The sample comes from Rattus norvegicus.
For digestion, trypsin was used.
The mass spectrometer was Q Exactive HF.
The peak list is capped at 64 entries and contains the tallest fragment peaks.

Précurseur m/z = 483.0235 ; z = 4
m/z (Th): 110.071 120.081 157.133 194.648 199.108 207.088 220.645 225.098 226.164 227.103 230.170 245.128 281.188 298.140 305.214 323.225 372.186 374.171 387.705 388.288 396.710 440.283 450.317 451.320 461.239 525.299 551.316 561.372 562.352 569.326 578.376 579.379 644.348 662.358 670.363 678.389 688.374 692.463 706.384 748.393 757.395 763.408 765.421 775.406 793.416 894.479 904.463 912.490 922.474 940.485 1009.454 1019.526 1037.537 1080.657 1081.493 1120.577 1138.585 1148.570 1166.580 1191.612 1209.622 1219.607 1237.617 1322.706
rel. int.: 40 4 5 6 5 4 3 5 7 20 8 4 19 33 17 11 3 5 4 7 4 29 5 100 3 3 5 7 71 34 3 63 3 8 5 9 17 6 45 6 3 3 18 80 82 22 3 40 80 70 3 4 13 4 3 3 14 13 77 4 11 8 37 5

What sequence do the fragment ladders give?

Precursor (4+) at m/z 483.0235: neutral mass 1928.065 Da.

Starting from water plus a proton (19.018), the y series reads from the C-terminus:
y1 451.320: +432.302 = K(+304.21)
y2 579.379: +128.059 = Q
y3 692.463: +113.084 = L/I
From the end of the y ladder to the whole peptide (MH+): 1236.61 = a gap that this step does not resolve

From a start of one proton (1.007), the b ions read from the N-terminal end:
b2 569.326: +568.319 = a gap (could be T + Y, after taking off the terminal +304.21, in either order)
b3 706.384: +137.058 = H
b4 793.416: +87.032 = S
b5 940.485: +147.069 = F
b6 1037.537: +97.052 = P
b7 1166.580: +129.043 = E
b8 1237.617: +71.037 = A
From the last b ion to the whole peptide (MH+, less water): 673.44 = a gap that this step does not resolve

Partial sequence: [gap 568.319]HSFPEALQK[TMTpro]. Read L as L or I.

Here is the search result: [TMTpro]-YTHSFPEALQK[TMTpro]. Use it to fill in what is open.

568.319: [TMTpro]-YT, 568.318 by calculation
Its calculated mass is 1928.065 Da, and the precursor gives 1928.065.

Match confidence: 99%
Fragment assignments: 451.32 = y1, 226.16 = y1 2+, 579.38 = y2, 692.46 = y3, 569.33 = b2, 706.38 = b3, 793.42 = b4, 940.49 = b5, 1037.54 = b6, 1166.58 = b7, 1237.62 = b8, 562.35 = y2-NH3, 551.32 = b2-H2O, 688.37 = b3-H2O, 775.41 = b4-H2O, 922.47 = b5-H2O, 1019.53 = b6-H2O, 1148.57 = b7-H2O, 1219.61 = b8-H2O, 440.28 = a1, 678.39 = a3, 765.42 = a4, 912.49 = a5, 1138.59 = a7, 1209.62 = a8, 199.11 = int PE-CO, 207.09 = int HS-H2O, 225.10 = int HS, 227.10 = int PE, 245.13 = int FP, 298.14 = int PEA, 374.17 = int FPE, 110.07 = imm H, 120.08 = imm F, 305.21 = whole tag